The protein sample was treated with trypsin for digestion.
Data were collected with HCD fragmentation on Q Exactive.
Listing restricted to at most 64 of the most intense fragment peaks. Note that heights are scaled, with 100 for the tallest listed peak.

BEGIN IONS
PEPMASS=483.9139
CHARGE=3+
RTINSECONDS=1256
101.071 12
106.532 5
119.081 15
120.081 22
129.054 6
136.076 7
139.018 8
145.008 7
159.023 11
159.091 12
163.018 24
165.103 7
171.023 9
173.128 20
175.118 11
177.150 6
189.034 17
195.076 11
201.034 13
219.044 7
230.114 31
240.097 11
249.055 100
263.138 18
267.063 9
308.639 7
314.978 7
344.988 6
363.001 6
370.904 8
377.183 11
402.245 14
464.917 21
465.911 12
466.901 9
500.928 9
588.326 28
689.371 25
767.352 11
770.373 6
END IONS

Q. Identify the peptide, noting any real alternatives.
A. TQFQQQTWNLR
Certainty: 0.99

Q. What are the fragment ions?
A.
  175.118 y1
  402.245 y3
  588.326 y4
  689.371 y5
  230.114 b2
  377.183 b3
  101.071 imm(Q)
  120.081 imm(F)
  159.091 imm(W)

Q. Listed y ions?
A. y1, y3, y4 and y5.

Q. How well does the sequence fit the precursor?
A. Taking 483.9126 as the calculated m/z, the error equals +2.6 ppm.

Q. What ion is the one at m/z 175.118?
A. It is y1 at m/z 175.118: the last residue (R), charge 1+.